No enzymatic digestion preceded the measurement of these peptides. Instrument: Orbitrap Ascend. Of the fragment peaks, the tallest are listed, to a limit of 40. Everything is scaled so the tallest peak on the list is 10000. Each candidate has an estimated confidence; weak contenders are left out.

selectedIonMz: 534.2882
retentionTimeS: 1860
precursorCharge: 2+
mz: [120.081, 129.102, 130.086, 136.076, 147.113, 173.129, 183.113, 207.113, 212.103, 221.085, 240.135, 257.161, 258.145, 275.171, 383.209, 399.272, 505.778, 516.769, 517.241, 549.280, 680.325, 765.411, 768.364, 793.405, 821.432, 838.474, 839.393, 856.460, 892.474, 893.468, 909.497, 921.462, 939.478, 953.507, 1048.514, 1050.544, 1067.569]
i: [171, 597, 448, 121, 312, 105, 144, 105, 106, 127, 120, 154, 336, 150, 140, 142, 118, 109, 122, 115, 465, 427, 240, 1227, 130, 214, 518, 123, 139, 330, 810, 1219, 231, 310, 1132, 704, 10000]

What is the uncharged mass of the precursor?
That works out to 1066.562 Da: (m/z − 1.00728) × 2.

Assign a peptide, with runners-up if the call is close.
  GTAYRMIQK	99%

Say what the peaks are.
147.11 -> y1 +K, 275.17 -> y2 +Q, 909.50 -> y7, 505.78 -> y8++ +T, 549.28 -> b5, 680.33 -> b6 +M, 793.41 -> b7 +I, 921.46 -> b8 +Q, 129.10 -> y1-H2O, 130.09 -> y1-NH3, 257.16 -> y2-H2O, 258.15 -> y2-NH3, 821.43 -> y6-NH3, 892.47 -> y7-NH3, 212.10 -> b3-H2O, 765.41 -> a7, 893.47 -> a8, 1067.57 -> prec, 136.08 -> imm. Y